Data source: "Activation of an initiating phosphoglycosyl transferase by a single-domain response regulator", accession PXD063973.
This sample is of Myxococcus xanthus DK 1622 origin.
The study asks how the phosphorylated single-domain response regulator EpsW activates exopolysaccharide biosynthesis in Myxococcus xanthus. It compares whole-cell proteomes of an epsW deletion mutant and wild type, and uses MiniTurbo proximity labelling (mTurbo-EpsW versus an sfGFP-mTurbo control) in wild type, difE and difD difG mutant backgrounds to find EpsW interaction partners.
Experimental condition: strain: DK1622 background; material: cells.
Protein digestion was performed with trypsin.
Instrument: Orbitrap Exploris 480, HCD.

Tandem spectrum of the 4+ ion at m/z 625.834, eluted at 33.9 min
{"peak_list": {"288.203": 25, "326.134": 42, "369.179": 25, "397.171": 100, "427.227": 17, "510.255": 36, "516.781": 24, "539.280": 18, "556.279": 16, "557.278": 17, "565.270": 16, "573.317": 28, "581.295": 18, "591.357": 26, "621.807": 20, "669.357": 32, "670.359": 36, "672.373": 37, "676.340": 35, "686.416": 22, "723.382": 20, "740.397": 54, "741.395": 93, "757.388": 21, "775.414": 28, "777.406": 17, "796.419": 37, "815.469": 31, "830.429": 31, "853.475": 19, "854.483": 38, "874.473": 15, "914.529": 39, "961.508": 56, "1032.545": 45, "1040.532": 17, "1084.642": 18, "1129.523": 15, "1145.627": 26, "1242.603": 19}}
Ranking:
  LGAEDPKLSEMALLASVVHTYQK, 99%
Cleavages seen: 12 of 22 | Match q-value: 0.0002 | Protein: Propionyl-CoA carboxylase, alpha subunit (pccA, Q1DDA2) | Peptide ends: one end was not made by the enzyme | Order taken from the database: A3-D5, P6-E10, M11-A12, T20-K23
Labelled peaks: y9^2+ (516.781), y4 (539.280), b6-H2O (565.270), y10^2+ (573.317), b12^2+ (621.807), y18^3+ (672.373), y5 (676.340), y6-H2O (757.388), y6 (775.414), y21^3+ (777.406), y22^3+ (796.419), y15-NH3^2+ (830.429), y7 (874.473), y8 (961.508), y9 (1032.545), b10 (1040.532), y10 (1145.627), b12 (1242.603)